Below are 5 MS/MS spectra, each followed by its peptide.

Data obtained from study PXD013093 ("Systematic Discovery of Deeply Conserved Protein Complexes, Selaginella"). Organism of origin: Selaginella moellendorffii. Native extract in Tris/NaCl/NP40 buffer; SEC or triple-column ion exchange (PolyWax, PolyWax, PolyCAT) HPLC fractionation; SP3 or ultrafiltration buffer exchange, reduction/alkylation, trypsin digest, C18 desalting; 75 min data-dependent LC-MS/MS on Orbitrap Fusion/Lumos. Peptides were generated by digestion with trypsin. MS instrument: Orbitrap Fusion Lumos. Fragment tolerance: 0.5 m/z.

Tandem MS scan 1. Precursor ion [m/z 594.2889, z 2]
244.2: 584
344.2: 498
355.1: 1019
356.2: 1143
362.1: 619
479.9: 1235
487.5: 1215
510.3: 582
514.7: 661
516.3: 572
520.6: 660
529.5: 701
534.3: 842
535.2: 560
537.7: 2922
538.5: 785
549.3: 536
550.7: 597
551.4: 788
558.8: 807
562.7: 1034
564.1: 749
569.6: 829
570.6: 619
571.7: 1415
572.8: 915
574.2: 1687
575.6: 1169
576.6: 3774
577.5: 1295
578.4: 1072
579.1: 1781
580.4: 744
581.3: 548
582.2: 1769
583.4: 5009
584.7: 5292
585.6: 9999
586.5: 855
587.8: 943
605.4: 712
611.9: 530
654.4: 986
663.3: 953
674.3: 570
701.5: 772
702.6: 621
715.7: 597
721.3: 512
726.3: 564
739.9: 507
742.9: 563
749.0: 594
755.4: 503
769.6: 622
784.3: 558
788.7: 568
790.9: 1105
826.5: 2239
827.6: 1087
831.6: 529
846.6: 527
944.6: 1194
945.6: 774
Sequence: [Acetyl]-ATFGDAPAGNPK
Confidence: 99%
Other candidates: n/a
Mass error: +1.2 ppm; Bonds covered: 6 of 11
Fragment matches:
244.2: 584 "y2"
344.2: 498 "b3-H2O"
355.1: 1019 "unassigned"
356.2: 1143 "unassigned"
362.1: 619 "b3"
479.9: 1235 "unassigned"
487.5: 1215 "y10++"
510.3: 582 "unassigned"
514.7: 661 "unassigned"
516.3: 572 "b5-H2O"
520.6: 660 "unassigned"
529.5: 701 "unassigned"
534.3: 842 "b5"
535.2: 560 "unassigned"
537.7: 2922 "unassigned"
538.5: 785 "unassigned"
549.3: 536 "unassigned"
550.7: 597 "unassigned"
551.4: 788 "unassigned"
558.8: 807 "unassigned"
562.7: 1034 "unassigned"
564.1: 749 "unassigned"
569.6: 829 "unassigned"
570.6: 619 "unassigned"
571.7: 1415 "unassigned"
572.8: 915 "unassigned"
574.2: 1687 "unassigned"
575.6: 1169 "unassigned"
576.6: 3774 "unassigned"
577.5: 1295 "unassigned"
578.4: 1072 "unassigned"
579.1: 1781 "unassigned"
580.4: 744 "unassigned"
581.3: 548 "unassigned"
582.2: 1769 "unassigned"
583.4: 5009 "y6"
584.7: 5292 "unassigned"
585.6: 9999 "precursor-H2O++"
586.5: 855 "unassigned"
587.8: 943 "unassigned"
605.4: 712 "b6"
611.9: 530 "unassigned"
654.4: 986 "y7"
663.3: 953 "unassigned"
674.3: 570 "unassigned"
701.5: 772 "unassigned"
702.6: 621 "unassigned"
715.7: 597 "unassigned"
721.3: 512 "unassigned"
726.3: 564 "unassigned"
739.9: 507 "unassigned"
742.9: 563 "unassigned"
749.0: 594 "unassigned"
755.4: 503 "b8-H2O"
769.6: 622 "y8"
784.3: 558 "unassigned"
788.7: 568 "unassigned"
790.9: 1105 "unassigned"
826.5: 2239 "y9"
827.6: 1087 "y9 M+1"
831.6: 529 "unassigned"
846.6: 527 "unassigned"
944.6: 1194 "b10"
945.6: 774 "b10 M+1"

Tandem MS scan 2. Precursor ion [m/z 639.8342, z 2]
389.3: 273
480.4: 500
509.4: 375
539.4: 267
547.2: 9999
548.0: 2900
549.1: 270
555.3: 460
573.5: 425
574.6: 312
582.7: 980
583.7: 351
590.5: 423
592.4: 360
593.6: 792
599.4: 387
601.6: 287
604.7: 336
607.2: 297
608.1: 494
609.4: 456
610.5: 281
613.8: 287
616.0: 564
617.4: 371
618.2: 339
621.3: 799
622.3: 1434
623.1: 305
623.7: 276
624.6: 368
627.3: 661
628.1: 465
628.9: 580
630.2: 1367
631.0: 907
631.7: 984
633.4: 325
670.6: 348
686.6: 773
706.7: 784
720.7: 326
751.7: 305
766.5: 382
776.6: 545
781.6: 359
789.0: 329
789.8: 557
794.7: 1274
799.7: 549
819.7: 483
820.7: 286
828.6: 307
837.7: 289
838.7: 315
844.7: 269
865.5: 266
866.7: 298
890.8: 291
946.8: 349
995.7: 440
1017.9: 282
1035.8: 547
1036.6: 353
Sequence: SGVSELLIM[Oxidation]DAK
Confidence: 90%
Other candidates: n/a
Mass error: +0.1 ppm; Bonds covered: 6 of 11
Fragment matches:
389.3: 273 "unassigned"
480.4: 500 "y4"
509.4: 375 "unassigned"
539.4: 267 "unassigned"
547.2: 9999 "unassigned"
548.0: 2900 "unassigned"
549.1: 270 "unassigned"
555.3: 460 "unassigned"
573.5: 425 "b6"
574.6: 312 "unassigned"
582.7: 980 "unassigned"
583.7: 351 "unassigned"
590.5: 423 "unassigned"
592.4: 360 "unassigned"
593.6: 792 "y5"
599.4: 387 "unassigned"
601.6: 287 "unassigned"
604.7: 336 "unassigned"
607.2: 297 "unassigned"
608.1: 494 "unassigned"
609.4: 456 "unassigned"
610.5: 281 "unassigned"
613.8: 287 "unassigned"
616.0: 564 "unassigned"
617.4: 371 "unassigned"
618.2: 339 "unassigned"
621.3: 799 "unassigned"
622.3: 1434 "unassigned"
623.1: 305 "unassigned"
623.7: 276 "unassigned"
624.6: 368 "unassigned"
627.3: 661 "unassigned"
628.1: 465 "unassigned"
628.9: 580 "unassigned"
630.2: 1367 "unassigned"
631.0: 907 "precursor-H2O++"
631.7: 984 "precursor-NH3++"
633.4: 325 "unassigned"
670.6: 348 "unassigned"
686.6: 773 "b7"
706.7: 784 "y6"
720.7: 326 "unassigned"
751.7: 305 "unassigned"
766.5: 382 "unassigned"
776.6: 545 "unassigned"
781.6: 359 "b8-H2O"
789.0: 329 "unassigned"
789.8: 557 "unassigned"
794.7: 1274 "unassigned"
799.7: 549 "b8"
819.7: 483 "y7"
820.7: 286 "y7 M+1"
828.6: 307 "unassigned"
837.7: 289 "unassigned"
838.7: 315 "unassigned"
844.7: 269 "unassigned"
865.5: 266 "unassigned"
866.7: 298 "unassigned"
890.8: 291 "unassigned"
946.8: 349 "b9"
995.7: 440 "unassigned"
1017.9: 282 "unassigned"
1035.8: 547 "y9"
1036.6: 353 "y9 M+1"

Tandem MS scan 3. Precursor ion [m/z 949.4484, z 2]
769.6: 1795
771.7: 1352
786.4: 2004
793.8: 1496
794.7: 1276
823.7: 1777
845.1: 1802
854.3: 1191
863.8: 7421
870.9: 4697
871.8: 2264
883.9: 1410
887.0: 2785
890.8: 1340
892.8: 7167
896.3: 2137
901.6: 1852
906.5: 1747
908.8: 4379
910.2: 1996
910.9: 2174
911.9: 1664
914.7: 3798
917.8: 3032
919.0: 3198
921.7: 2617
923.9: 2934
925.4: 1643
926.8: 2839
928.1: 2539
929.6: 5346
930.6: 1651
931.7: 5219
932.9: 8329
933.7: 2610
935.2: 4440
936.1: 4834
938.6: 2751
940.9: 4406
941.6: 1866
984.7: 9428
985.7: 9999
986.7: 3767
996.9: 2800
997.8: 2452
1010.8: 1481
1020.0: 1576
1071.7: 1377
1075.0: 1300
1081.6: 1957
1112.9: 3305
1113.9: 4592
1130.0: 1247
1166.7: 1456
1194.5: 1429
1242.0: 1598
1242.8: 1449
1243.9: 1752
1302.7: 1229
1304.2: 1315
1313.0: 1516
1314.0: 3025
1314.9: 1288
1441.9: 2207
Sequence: DNVQEAEKPSEGYYIR
Confidence: 90%
Other candidates: n/a
Mass error: -1.6 ppm; Bonds covered: 5 of 15
Fragment matches:
769.6: 1795 "b7-NH3"
771.7: 1352 "unassigned"
786.4: 2004 "b7"
793.8: 1496 "unassigned"
794.7: 1276 "unassigned"
823.7: 1777 "unassigned"
845.1: 1802 "unassigned"
854.3: 1191 "unassigned"
863.8: 7421 "unassigned"
870.9: 4697 "unassigned"
871.8: 2264 "unassigned"
883.9: 1410 "unassigned"
887.0: 2785 "unassigned"
890.8: 1340 "unassigned"
892.8: 7167 "unassigned"
896.3: 2137 "unassigned"
901.6: 1852 "unassigned"
906.5: 1747 "unassigned"
908.8: 4379 "unassigned"
910.2: 1996 "unassigned"
910.9: 2174 "unassigned"
911.9: 1664 "unassigned"
914.7: 3798 "b8"
917.8: 3032 "unassigned"
919.0: 3198 "unassigned"
921.7: 2617 "unassigned"
923.9: 2934 "unassigned"
925.4: 1643 "unassigned"
926.8: 2839 "unassigned"
928.1: 2539 "unassigned"
929.6: 5346 "unassigned"
930.6: 1651 "unassigned"
931.7: 5219 "unassigned"
932.9: 8329 "unassigned"
933.7: 2610 "unassigned"
935.2: 4440 "unassigned"
936.1: 4834 "unassigned"
938.6: 2751 "unassigned"
940.9: 4406 "precursor-H2O++"
941.6: 1866 "unassigned"
984.7: 9428 "y8"
985.7: 9999 "unassigned"
986.7: 3767 "unassigned"
996.9: 2800 "unassigned"
997.8: 2452 "unassigned"
1010.8: 1481 "unassigned"
1020.0: 1576 "unassigned"
1071.7: 1377 "unassigned"
1075.0: 1300 "unassigned"
1081.6: 1957 "unassigned"
1112.9: 3305 "y9"
1113.9: 4592 "unassigned"
1130.0: 1247 "unassigned"
1166.7: 1456 "unassigned"
1194.5: 1429 "unassigned"
1242.0: 1598 "y10"
1242.8: 1449 "y10 M+1"
1243.9: 1752 "unassigned"
1302.7: 1229 "unassigned"
1304.2: 1315 "unassigned"
1313.0: 1516 "y11"
1314.0: 3025 "unassigned"
1314.9: 1288 "unassigned"
1441.9: 2207 "y12"

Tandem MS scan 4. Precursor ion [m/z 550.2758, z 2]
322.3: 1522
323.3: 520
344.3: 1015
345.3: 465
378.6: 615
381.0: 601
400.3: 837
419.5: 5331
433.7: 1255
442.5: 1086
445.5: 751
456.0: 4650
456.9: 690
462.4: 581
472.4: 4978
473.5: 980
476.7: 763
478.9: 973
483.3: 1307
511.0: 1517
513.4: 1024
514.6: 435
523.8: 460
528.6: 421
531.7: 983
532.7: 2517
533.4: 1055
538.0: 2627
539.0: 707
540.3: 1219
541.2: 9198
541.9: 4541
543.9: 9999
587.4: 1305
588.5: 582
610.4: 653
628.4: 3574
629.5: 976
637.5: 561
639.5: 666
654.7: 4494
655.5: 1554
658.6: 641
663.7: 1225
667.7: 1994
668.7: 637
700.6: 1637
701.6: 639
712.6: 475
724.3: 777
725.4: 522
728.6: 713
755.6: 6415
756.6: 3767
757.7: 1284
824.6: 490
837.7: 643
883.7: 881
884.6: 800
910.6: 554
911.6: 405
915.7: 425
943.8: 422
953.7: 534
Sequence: FDHIDPVEK
Confidence: 99%
Other candidates: n/a
Mass error: +2.2 ppm; Bonds covered: 6 of 8
Fragment matches:
322.3: 1522 "unassigned"
323.3: 520 "unassigned"
344.3: 1015 "unassigned"
345.3: 465 "unassigned"
378.6: 615 "unassigned"
381.0: 601 "unassigned"
400.3: 837 "b3"
419.5: 5331 "y7++"
433.7: 1255 "unassigned"
442.5: 1086 "unassigned"
445.5: 751 "unassigned"
456.0: 4650 "unassigned"
456.9: 690 "unassigned"
462.4: 581 "unassigned"
472.4: 4978 "y4"
473.5: 980 "y4 M+1"
476.7: 763 "unassigned"
478.9: 973 "unassigned"
483.3: 1307 "unassigned"
511.0: 1517 "unassigned"
513.4: 1024 "b4"
514.6: 435 "unassigned"
523.8: 460 "unassigned"
528.6: 421 "unassigned"
531.7: 983 "unassigned"
532.7: 2517 "unassigned"
533.4: 1055 "unassigned"
538.0: 2627 "unassigned"
539.0: 707 "unassigned"
540.3: 1219 "unassigned"
541.2: 9198 "precursor-H2O++"
541.9: 4541 "unassigned"
543.9: 9999 "unassigned"
587.4: 1305 "y5"
588.5: 582 "y5 M+1"
610.4: 653 "b5-H2O"
628.4: 3574 "b5"
629.5: 976 "b5 M+1"
637.5: 561 "unassigned"
639.5: 666 "unassigned"
654.7: 4494 "unassigned"
655.5: 1554 "unassigned"
658.6: 641 "unassigned"
663.7: 1225 "unassigned"
667.7: 1994 "unassigned"
668.7: 637 "unassigned"
700.6: 1637 "y6"
701.6: 639 "y6 M+1"
712.6: 475 "unassigned"
724.3: 777 "unassigned"
725.4: 522 "unassigned"
728.6: 713 "unassigned"
755.6: 6415 "unassigned"
756.6: 3767 "unassigned"
757.7: 1284 "unassigned"
824.6: 490 "b7"
837.7: 643 "y7"
883.7: 881 "unassigned"
884.6: 800 "unassigned"
910.6: 554 "unassigned"
911.6: 405 "unassigned"
915.7: 425 "unassigned"
943.8: 422 "unassigned"
953.7: 534 "b8"

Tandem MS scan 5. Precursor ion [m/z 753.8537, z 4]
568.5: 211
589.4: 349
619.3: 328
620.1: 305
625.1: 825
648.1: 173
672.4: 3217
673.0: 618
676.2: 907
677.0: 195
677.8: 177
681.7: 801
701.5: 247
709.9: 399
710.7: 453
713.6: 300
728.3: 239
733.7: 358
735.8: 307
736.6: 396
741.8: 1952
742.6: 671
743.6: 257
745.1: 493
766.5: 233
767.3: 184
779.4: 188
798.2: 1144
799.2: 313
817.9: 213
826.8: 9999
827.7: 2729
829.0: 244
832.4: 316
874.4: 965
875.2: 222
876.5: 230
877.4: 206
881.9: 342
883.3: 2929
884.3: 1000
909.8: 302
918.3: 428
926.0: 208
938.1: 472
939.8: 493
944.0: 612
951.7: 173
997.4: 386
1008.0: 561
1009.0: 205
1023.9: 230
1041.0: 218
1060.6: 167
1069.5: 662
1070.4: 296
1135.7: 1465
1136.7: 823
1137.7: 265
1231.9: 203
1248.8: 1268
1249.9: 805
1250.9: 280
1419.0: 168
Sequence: LAGEIDNYGSDLLGIMLDEVDAGHHDDK
Confidence: 90%
Other candidates: n/a
Mass error: +1.3 ppm; Bonds covered: 7 of 27
Fragment matches:
568.5: 211 "unassigned"
589.4: 349 "unassigned"
619.3: 328 "unassigned"
620.1: 305 "unassigned"
625.1: 825 "b12++"
648.1: 173 "unassigned"
672.4: 3217 "b13-H2O++"
673.0: 618 "unassigned"
676.2: 907 "y12++"
677.0: 195 "unassigned"
677.8: 177 "unassigned"
681.7: 801 "unassigned"
701.5: 247 "unassigned"
709.9: 399 "b14++"
710.7: 453 "unassigned"
713.6: 300 "unassigned"
728.3: 239 "unassigned"
733.7: 358 "unassigned"
735.8: 307 "unassigned"
736.6: 396 "unassigned"
741.8: 1952 "y13++"
742.6: 671 "unassigned"
743.6: 257 "unassigned"
745.1: 493 "unassigned"
766.5: 233 "b15++"
767.3: 184 "unassigned"
779.4: 188 "y7"
798.2: 1144 "y14++"
799.2: 313 "unassigned"
817.9: 213 "unassigned"
826.8: 9999 "y15++"
827.7: 2729 "unassigned"
829.0: 244 "unassigned"
832.4: 316 "unassigned"
874.4: 965 "y16-NH3++ or y16-H2O++"
875.2: 222 "unassigned"
876.5: 230 "unassigned"
877.4: 206 "unassigned"
881.9: 342 "unassigned"
883.3: 2929 "y16++"
884.3: 1000 "unassigned"
909.8: 302 "unassigned"
918.3: 428 "unassigned"
926.0: 208 "unassigned"
938.1: 472 "unassigned"
939.8: 493 "unassigned"
944.0: 612 "unassigned"
951.7: 173 "unassigned"
997.4: 386 "unassigned"
1008.0: 561 "unassigned"
1009.0: 205 "unassigned"
1023.9: 230 "unassigned"
1041.0: 218 "unassigned"
1060.6: 167 "unassigned"
1069.5: 662 "unassigned"
1070.4: 296 "unassigned"
1135.7: 1465 "b11"
1136.7: 823 "b11 M+1"
1137.7: 265 "unassigned"
1231.9: 203 "unassigned"
1248.8: 1268 "unassigned"
1249.9: 805 "unassigned"
1250.9: 280 "unassigned"
1419.0: 168 "unassigned"